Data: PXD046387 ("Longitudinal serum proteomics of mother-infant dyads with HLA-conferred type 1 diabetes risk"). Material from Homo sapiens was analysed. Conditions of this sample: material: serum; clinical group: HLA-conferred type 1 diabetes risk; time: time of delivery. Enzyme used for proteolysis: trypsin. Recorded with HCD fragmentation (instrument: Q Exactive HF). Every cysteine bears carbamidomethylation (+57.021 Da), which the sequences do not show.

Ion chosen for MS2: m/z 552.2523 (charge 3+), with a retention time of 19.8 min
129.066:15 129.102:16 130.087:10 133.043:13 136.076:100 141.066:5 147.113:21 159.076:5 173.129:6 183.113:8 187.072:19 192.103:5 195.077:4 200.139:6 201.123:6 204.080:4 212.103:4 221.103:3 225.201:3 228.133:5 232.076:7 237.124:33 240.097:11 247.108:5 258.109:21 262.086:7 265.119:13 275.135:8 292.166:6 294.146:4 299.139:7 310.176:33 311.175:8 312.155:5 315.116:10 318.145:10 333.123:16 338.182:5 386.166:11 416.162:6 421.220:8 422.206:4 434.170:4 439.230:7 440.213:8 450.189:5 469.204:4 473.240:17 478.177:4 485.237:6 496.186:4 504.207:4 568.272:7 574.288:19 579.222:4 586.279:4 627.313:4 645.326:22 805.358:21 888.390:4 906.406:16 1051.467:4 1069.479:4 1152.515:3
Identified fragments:
147.113	y1+
310.176	y2+
473.240	y3+
237.124	y3++
574.288	y4+
645.326	y5+
805.358	y6+
906.406	y7+
129.066	b2+
258.109	b3+
386.166	b4+
485.237	b5+
586.279	b6+
129.102	y1-H2O+
130.087	y1-NH3+
292.166	y2-H2O+
627.313	y5-H2O+
888.390	y7-H2O+
1051.467	y8-H2O+
1152.515	y9-H2O+
240.097	b3-H2O+
568.272	b6-H2O+
159.076	internal GE-CO
173.129	internal VT-CO
183.113	internal VT-H2O
187.072	internal GE
200.139	internal QV-CO
201.123	internal VT
204.080	internal CA-CO
228.133	internal QV
232.076	internal CA
247.108	internal TY-H2O
262.086	internal TC
265.119	internal TY
333.123	internal TCA
434.170	internal TCAT
496.186	internal YTCA
133.043	imm(C(cam))
136.076	imm(Y)
Top candidate: AGEQVTYTCATYYK
Confidence in the match: almost certain
Protein match: Complement factor H (CFH, P08603); Order taken from the database: A1-G2